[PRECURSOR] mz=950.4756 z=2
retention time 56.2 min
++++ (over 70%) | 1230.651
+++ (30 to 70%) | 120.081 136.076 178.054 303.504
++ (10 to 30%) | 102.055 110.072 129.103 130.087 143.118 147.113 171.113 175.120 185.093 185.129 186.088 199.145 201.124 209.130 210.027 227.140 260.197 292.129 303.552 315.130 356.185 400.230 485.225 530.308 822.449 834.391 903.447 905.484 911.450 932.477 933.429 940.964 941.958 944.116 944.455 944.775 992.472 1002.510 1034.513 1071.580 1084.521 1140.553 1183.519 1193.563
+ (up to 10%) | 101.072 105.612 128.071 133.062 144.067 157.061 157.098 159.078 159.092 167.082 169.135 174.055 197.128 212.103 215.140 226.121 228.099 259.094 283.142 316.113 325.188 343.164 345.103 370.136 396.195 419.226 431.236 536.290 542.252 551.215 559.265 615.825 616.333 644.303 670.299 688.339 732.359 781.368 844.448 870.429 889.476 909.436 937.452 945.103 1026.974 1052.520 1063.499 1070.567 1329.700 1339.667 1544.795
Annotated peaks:
* 175.120 = y1 +R
* 431.236 = y4 +QGA
* 530.308 = y5 +V
* 905.484 = y8 +FDI
* 1034.513 = y9 +E
* 1230.651 = y11 +PV
* 615.825 = y11²⁺
* 1544.795 = y14 +EGQ
* 227.140 = b2 +(+42.01)-AL
* 356.185 = b3 +E
* 485.225 = b4 +E
* 542.252 = b5 +G
* 670.299 = b6 +Q
* 209.130 = b2-H2O
* 199.145 = a2
* 941.958 = precursor-NH3²⁺
* 283.142 = internal GQP
* 315.130 = internal EGQ
* 316.113 = internal EEG
* 325.188 = internal QPV
* 101.072 = Imm-Q
* 102.055 = Imm-E
* 120.081 = Imm-F
Suggested sequence: (+42.01)-ALEEGQPVEFDIVQGAR
Estimated probability: 85%
Close rivals: n/a
Elemental formula: C83H130N22O29 | Calculated mass: 1898.9374 Da | Precursor mass error: -0.4 ppm | Share of listed intensity explained: 31% | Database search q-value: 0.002 | Precursor neutral mass: 1898.937 Da | Residues the ladder does not order: A1-L2, P7-V8, F10-I12, Q14-A16

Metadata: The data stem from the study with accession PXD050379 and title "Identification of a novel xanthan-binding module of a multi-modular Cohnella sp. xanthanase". Sample from Cohnella sp. Conditions of this sample: strain: 56 VKM B-36720; genome: JAZDQE000000000; material: culture supernatant (secretome); extract: in-gel tryptic digest. Proteolysis was carried out with trypsin. The fragmentation method was HCD, and the measurements were made on Q Exactive HF.